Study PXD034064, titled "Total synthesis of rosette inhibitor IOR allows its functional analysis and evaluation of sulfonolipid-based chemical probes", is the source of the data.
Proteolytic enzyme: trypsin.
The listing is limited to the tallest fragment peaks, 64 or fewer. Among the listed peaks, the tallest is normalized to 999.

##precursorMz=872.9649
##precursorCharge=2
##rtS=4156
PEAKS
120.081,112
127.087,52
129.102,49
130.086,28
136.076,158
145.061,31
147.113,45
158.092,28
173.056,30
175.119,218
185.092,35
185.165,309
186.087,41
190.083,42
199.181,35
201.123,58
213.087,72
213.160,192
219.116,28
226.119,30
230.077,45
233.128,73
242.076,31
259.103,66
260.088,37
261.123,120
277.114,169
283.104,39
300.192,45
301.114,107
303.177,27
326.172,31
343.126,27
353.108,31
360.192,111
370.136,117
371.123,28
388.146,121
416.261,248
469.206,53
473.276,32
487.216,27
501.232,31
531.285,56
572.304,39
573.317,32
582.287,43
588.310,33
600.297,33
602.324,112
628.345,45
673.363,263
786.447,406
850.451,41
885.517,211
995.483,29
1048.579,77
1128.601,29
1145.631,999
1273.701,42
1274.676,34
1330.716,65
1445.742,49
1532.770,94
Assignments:
* 175.119 = y1
* 303.177 = y2
* 416.261 = y3
* 531.285 = y4
* 602.324 = y5
* 673.363 = y6
* 786.447 = y7
* 885.517 = y8
* 1048.579 = y9
* 1145.631 = y10
* 573.317 = y10 2+
* 1273.701 = y11
* 1330.716 = y12
* 1445.742 = y13
* 1532.770 = y14
* 213.160 = b2
* 300.192 = b3
* 600.297 = b6
* 158.092 = y1-NH3
* 1128.601 = y10-NH3
* 628.345 = y11-H2O 2+
* 582.287 = b6-H2O
* 185.165 = a2
* 572.304 = a6
* 145.061 = int. N[Deamidated]G-CO
* 173.056 = int. N[Deamidated]G
* 186.087 = int. GQ
* 201.123 = int. LS
* 226.119 = int. QP
* 233.128 = int. PY-CO
* 242.076 = int. SN[Deamidated]G-H2O
* 260.088 = int. SN[Deamidated]G
* 261.123 = int. PY
* 301.114 = int. N[Deamidated]GQ
* 360.192 = int. PYV
* 388.146 = int. SN[Deamidated]GQ
* 473.276 = int. PYVL
* 136.076 = imm(Y)
Candidate: VLSN[Deamidated]GQPYVLAADLQR, secure
PTMs: deamidation on N4
Elemental formula: C77H125N21O25
Mass error: -0.2 ppm
Protein match: EF-hand domain-containing protein (PTSG_11778, F2TYT4)
Residues: 91-106
Organism: Salpingoeca rosetta
Observed mass: 1743.915 Da